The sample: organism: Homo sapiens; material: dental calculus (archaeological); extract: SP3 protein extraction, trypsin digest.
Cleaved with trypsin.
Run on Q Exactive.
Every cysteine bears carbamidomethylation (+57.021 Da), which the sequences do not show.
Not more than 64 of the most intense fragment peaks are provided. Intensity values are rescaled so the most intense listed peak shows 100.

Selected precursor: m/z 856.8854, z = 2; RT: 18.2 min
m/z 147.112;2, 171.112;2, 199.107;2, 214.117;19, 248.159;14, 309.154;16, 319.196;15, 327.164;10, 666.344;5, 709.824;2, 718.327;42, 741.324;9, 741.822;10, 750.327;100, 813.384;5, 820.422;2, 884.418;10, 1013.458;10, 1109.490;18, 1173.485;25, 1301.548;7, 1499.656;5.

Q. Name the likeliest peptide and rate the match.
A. VNPTQCEAM(ox)TM(ox)VATK [near certain, 99%]

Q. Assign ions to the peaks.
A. 147.112 (y1) | 171.112 (internal VA) | 199.107 (internal PT) | 214.117 (b2) | 248.159 (y2) | 309.154 (internal PTQ-H2O) | 319.196 (y3) | 327.164 (internal PTQ) | 666.344 (y6) | 718.327 (y13-CH4SO 2+) | 741.324 (y13-H2O 2+) | 741.822 (y13-H2O 2+ M+1) | 750.327 (y13 2+) | 813.384 (y7) | 820.422 (y8-CH4SO) | 884.418 (y8) | 1013.458 (y9) | 1109.490 (y10-CH4SO) | 1173.485 (y10) | 1301.548 (y11) | 1499.656 (y13)

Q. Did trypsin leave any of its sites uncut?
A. None present.

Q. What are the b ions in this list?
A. b2.

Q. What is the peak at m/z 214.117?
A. The peak at m/z 214.117 comes from b2, that is, the first 2 residues (VN), charge 1+.